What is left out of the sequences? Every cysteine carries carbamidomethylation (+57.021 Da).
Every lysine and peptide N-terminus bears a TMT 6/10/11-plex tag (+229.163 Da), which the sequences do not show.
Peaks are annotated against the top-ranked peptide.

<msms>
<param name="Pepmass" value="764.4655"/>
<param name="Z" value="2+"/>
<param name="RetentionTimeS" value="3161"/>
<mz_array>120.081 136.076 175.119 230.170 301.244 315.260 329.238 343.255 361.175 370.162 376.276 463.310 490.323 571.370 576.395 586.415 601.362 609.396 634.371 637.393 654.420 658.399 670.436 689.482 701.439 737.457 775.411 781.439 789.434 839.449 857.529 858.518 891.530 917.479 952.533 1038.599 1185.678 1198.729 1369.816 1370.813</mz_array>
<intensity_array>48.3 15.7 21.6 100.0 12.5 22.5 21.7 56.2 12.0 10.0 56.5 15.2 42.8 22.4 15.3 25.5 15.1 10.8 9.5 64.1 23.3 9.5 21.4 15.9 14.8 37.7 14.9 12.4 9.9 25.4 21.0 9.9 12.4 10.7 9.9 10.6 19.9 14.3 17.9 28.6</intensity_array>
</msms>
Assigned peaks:
- y1 +K, 376.276
- y2 +S, 463.310
- y3 +L, 576.395
- y4 +I, 689.482
- y6 +SD, 891.530
- y7 +F, 1038.599
- y8 +F, 1185.678
- b1 +I, 343.255
- b2 +F, 490.323
- b3 +F, 637.393
- b5 +SD, 839.449
- b6 +I, 952.533
- a1, 315.260
- a3, 609.396
- immonium F, 120.081
- cleaved tag, 230.170
Putative IDs:
  IFFSDILSK 99%
Molecular formula: C68[13C]8H120N12[15N]2O18
Calculated monoisotopic mass: 1526.9114 Da
Explained intensity: 56%
Bond coverage: 7 of 8
Residues whose order the peaks leave open: S4-D5

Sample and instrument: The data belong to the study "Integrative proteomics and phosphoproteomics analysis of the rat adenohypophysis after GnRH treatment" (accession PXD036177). The biological material was derived from Rattus norvegicus. Conditions of this sample: material: adenohypophysis; multiplexed conditions: negative control and GnRH (gonadorelin) treated. Digestion protease: trypsin. Instrument used: Q Exactive HF. Fragmentation used: HCD.